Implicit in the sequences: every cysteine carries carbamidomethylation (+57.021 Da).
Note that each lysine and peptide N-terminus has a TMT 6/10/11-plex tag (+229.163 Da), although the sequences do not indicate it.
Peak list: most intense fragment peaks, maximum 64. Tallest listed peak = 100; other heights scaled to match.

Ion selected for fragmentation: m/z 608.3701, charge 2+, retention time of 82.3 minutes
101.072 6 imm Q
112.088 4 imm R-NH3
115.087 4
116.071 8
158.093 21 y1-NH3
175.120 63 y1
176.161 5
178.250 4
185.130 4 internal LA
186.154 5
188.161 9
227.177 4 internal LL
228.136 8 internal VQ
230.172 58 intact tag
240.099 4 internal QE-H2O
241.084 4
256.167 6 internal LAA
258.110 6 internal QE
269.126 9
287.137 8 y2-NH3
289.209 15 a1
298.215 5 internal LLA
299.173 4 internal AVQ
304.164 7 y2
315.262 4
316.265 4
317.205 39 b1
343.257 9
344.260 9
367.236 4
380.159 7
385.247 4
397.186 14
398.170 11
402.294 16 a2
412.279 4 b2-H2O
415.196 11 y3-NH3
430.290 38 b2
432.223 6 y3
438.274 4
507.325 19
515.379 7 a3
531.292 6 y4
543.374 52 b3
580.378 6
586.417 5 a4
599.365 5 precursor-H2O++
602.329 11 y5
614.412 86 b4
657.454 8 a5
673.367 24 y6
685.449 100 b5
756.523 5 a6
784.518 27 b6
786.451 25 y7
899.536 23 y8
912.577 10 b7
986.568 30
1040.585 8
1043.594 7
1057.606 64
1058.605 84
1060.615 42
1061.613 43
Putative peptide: SLLAAVQER, 99%
PTMs: only the fixed ones
Share of listed intensity explained: 64%
Bonds covered: 8 of 8
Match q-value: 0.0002
From protein: CoA-substrate-specific enzyme activase (Dhaf_2933, B8FYN3)
Protein positions: 977-985
Taxon: Desulfitobacterium hafniense

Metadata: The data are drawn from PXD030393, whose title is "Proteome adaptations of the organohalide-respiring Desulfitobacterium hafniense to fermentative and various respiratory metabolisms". Organism(s): Desulfitobacterium hafniense DCB-2. Conditions of this sample: strain: DCB-2; material: cells; extract: OFF-Gel peptide fraction; fraction: 07. The sample was digested using trypsin. The mass spectrometer used was Orbitrap Fusion Lumos, with HCD as the fragmentation method.